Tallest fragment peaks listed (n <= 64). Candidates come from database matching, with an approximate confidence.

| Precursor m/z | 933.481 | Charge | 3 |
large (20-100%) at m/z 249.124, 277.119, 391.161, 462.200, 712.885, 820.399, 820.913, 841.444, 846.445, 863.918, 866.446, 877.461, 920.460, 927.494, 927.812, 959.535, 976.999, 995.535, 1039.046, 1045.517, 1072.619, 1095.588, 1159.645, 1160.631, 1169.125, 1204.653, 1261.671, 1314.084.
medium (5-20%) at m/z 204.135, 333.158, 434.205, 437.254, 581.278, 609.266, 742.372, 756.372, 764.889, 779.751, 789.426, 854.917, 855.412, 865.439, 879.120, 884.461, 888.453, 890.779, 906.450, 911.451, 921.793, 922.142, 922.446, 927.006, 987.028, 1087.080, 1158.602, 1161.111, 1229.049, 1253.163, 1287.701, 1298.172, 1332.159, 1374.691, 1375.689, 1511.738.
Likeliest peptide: FENAFLSHVISQ(deam)HQSLLGNIRSDGK, high, 95%
Modified residues: deamidation on Q12 | Theoretical neutral mass: 2797.4147 Da | Matched intensity: 86% | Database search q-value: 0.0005 | From protein: ATP synthase F(1) complex subunit alpha, mitochondrial (Atp5f1a, Q03265) | Residues: 507-531 | Organism: Mus musculus | Stretches of unproven order: S11-Q12, N19-D23, G24-K25
Matched peaks: 204.135: y2; 249.124: a2; 277.119: b2; 333.158: NAF internal; 391.161: b3; 434.205: a4; 437.254: LSHV internal; 462.200: b4; 581.278: a5; 609.266: b5; 712.885: y13^2+; 756.372: b13^2+; 789.426: y7; 820.399: b14^2+; 820.913: y15^2+; 841.444: y23^3+; 846.445: y8; 854.917: b15-18^2+; 855.412: b15-17^2+; 863.918: b15^2+; 877.461: y16^2+; 884.461: y24^3+; 911.451: b16-18^2+; 920.460: b16^2+; 927.006: y17^2+; 927.494: prec-18^3+; 927.812: prec-17^3+; 959.535: y9; 976.999: b17^2+; 987.028: y18-17^2+; 995.535: y18^2+; 1039.046: y19^2+; 1045.517: b9; 1072.619: y10; 1087.080: y20-17^2+; 1095.588: y20^2+; 1158.602: b10; 1159.645: y11; 1160.631: y21-17^2+; 1169.125: y21^2+; 1204.653: y22^2+; 1253.163: y23-17^2+; 1261.671: y23^2+; 1287.701: y12; 1298.172: b23^2+; 1374.691: b12; 1375.689: b12 M+1; 1511.738: b13

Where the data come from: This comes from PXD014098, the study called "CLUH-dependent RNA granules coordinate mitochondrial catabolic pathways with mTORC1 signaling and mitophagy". This one is from Mus musculus. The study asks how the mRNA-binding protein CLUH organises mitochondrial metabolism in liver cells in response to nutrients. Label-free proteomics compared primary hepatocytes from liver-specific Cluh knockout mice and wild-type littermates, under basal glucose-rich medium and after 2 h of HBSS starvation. Sample details: material: primary hepatocytes; genotype: liver-specific Cluh knockout. Proteolytic enzyme: trypsin. MS instrument: Q Exactive | fragmentation: HCD.